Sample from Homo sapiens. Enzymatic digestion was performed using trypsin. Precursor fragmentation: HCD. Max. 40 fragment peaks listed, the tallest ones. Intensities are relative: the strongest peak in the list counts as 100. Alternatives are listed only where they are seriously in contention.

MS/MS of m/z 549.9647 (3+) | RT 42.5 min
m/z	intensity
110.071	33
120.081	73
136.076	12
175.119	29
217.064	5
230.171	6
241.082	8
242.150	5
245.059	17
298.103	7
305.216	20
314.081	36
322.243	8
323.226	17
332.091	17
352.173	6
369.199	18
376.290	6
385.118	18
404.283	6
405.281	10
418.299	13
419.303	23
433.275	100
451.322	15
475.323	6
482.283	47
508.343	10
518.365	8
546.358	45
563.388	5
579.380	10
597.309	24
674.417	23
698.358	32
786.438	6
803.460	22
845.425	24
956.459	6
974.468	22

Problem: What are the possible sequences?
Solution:
* [+304.2071]-QLQEFTDLGHR - 0.99

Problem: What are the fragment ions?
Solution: b1 433.275, Imm-F 120.081, y4 482.283, b2 546.358, Imm-H 110.071, y6 698.358, y1 175.119, y7 845.425, y5 597.309, b3 674.417, y8 974.468, b4 803.460, intact tag 305.216, y3 369.199, a1 405.281, a2 518.365, y8-H2O 956.459, y3-NH3 352.173, b4-NH3 786.438, LQ internal 242.150

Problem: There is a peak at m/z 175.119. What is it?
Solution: Peak at m/z 175.119, assigned y1: the last residue (R), charge 1+.